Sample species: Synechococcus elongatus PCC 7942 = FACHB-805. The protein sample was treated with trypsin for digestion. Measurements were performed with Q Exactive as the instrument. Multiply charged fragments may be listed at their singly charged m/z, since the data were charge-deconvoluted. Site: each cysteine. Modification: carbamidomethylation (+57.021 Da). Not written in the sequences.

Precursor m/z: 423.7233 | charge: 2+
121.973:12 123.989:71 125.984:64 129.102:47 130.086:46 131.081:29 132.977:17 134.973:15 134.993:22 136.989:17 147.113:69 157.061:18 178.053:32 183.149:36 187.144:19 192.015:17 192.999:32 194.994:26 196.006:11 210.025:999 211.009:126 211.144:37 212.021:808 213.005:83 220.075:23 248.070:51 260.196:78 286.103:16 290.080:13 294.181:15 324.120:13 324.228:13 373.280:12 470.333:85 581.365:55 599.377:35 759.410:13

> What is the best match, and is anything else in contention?
  SCEPILK - 99%

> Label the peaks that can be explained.
- y1, 147.113
- y2, 260.196
- y3, 373.280
- y4, 470.333
- y5, 599.377
- y6, 759.410
- b2, 248.070
- y1-H2O, 129.102
- y1-NH3, 130.086
- y5-H2O, 581.365
- a2, 220.075

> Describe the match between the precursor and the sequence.
With a calculated m/z of 423.7231, the error comes to +0.4 ppm.

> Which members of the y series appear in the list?
y1, y2, y3, y4, y5 and y6.

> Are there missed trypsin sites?
It has none.